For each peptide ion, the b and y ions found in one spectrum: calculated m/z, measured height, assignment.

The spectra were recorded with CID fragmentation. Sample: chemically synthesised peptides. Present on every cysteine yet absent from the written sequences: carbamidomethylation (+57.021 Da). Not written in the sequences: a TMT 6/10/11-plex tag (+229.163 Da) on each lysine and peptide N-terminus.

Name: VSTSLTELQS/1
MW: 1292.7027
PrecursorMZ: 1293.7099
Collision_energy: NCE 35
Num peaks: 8
416.271 3 b2
517.318 7 b3
604.350 17 b4
717.434 24 b5
818.482 29 b6
947.525 94 b7
1060.609 88 b8
1188.667 100 b9

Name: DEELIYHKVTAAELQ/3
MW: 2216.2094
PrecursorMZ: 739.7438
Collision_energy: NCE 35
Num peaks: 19
260.160 9 y2
565.290 4 b7++
603.282 9 b3
613.359 4 y9++
632.325 4 y6
694.890 9 y10++
716.366 13 b4
731.393 4 y7
743.919 13 b8++
793.453 52 b9++
807.974 4 y12++
829.450 22 b5
843.977 26 b10++
879.496 39 b11++
915.014 35 b12++
979.535 100 b13++
992.514 13 b6
1036.077 83 b14++
1088.651 4 y8

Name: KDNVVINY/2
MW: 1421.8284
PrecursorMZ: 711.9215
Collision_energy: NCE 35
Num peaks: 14
296.124 2 y2
409.208 9 y3
458.287 20 b4++
508.277 60 y4
564.363 68 b6++
587.428 1 b1
607.345 4 y5
621.385 100 b7++
702.455 54 b2
721.388 1 y6
816.498 2 b3
915.566 6 b4
1014.635 12 b5
1127.719 7 b6